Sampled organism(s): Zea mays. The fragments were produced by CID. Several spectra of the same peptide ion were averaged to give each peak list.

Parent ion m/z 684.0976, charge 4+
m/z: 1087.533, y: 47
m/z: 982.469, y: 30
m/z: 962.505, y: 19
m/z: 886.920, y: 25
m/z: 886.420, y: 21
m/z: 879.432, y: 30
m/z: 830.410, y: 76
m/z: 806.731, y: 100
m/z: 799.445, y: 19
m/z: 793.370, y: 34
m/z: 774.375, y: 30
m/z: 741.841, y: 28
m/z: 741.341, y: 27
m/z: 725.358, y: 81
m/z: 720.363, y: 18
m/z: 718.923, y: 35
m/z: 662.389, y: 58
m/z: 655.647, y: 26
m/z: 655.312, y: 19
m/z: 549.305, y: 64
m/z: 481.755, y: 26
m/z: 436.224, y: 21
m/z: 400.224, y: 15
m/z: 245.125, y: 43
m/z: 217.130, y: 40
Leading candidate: PFAPFPIHQLHQNEDYHILFNR 99%
Mods: none
Formula: C129H181N35O32
Intensity explained: 90%
Matched peaks: 217.130: a2, 245.125: b2, 400.224: y6++, 436.224: y3, 481.755: y7++, 549.305: y4, 655.312: y15+++, 655.647: y15+++ isotope, 662.389: y5, 720.363: internal PFPIHQ, 725.358: y17+++, 774.375: y18+++, 793.370: y12++, 799.445: y6, 806.731: y19+++, 830.410: y20+++, 879.432: y21+++, 886.420: b15++, 886.920: b15++ isotope, 962.505: y7, 982.469: y15++, 1087.533: y17++